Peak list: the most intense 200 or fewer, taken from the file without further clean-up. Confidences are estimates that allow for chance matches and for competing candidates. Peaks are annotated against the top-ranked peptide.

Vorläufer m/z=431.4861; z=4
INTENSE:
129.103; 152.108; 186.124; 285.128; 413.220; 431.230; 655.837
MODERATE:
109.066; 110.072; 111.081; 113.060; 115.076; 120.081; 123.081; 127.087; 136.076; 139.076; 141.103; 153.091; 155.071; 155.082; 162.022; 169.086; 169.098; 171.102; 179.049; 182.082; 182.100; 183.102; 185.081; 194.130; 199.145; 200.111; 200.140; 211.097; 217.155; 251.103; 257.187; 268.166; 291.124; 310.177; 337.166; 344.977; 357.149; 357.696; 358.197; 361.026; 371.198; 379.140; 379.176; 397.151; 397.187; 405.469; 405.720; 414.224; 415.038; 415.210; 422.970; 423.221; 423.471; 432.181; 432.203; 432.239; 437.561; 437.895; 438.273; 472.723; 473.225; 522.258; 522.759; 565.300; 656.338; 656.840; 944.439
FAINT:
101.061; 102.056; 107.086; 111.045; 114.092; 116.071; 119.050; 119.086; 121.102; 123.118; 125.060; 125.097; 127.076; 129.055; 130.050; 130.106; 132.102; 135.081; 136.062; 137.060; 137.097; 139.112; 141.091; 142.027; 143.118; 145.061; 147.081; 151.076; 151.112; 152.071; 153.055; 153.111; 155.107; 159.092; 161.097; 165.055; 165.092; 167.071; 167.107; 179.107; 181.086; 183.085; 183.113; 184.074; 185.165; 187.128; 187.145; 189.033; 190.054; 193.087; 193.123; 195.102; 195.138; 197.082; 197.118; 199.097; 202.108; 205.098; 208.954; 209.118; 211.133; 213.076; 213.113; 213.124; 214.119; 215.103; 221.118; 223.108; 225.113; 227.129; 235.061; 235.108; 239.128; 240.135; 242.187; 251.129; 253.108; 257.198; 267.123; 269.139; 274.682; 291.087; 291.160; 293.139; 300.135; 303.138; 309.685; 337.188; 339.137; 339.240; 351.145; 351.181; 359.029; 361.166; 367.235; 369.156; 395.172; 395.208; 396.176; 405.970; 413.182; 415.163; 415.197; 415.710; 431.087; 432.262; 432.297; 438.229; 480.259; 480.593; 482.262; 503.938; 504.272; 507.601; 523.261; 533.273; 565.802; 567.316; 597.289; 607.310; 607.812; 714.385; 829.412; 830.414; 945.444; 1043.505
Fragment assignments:
ion	m/z
y1+	182.082
y2+	310.177
y3+	438.273
y5+	714.385
y5++	357.696
y6+	829.412
y6++	415.210
y7+	944.439
y7++	472.723
y8+	1043.505
y8++	522.258
y10++	607.310
y11++	655.837
y11+++	437.561
y12+++	480.259
y13+++	503.938
b2+	214.119
y2-NH3++	147.081
a2+	186.124
internal PGL	268.166
internal PGLV	367.235
internal PGLVD	482.262
internal PGLVDD	597.289
imm(E)	102.056
imm(F)	120.081
imm(Y)	136.076
y1+ M+1	183.085
a2+ M+1	187.128
y5++ M+1	358.197
y6++ M+1	415.710
y11+++ M+1	437.895
y11+++ M+2	438.229
y7++ M+1	473.225
y12+++ M+1	480.593
y13+++ M+1	504.272
y8++ M+1	522.759
y8++ M+2	523.261
y10++ M+1	607.812
y11++ M+1	656.338
y11++ M+2	656.840
y6+ M+1	830.414
y7+ M+1	945.444
What it could be:
1. NVAKPGLVDDFEKKY 0.99
Mods: none
Formula: C79H123N19O24
Calculated monoisotopic mass: 1721.8988 Da
Precursor error: +9.5 ppm
Matched intensity: 24%
Bond coverage: 11 of 14
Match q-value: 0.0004
Protein match: ATP synthase peripheral stalk subunit d, mitochondrial (Atp5pd, Q9DCX2)
Position in protein: 60-74
Species: Mus musculus

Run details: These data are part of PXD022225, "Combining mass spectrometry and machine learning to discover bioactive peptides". Organism(s): Mus musculus. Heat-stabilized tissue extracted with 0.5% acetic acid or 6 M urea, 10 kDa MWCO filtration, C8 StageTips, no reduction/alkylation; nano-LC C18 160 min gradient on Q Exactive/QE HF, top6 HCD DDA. Sample conditions: material: brain; strain: C57BL/KS; genotype: Lepr db/+; health: lean control; time: age 15 weeks. No protease step here; the peptides were measured undigested. Note that fragmentation was by HCD.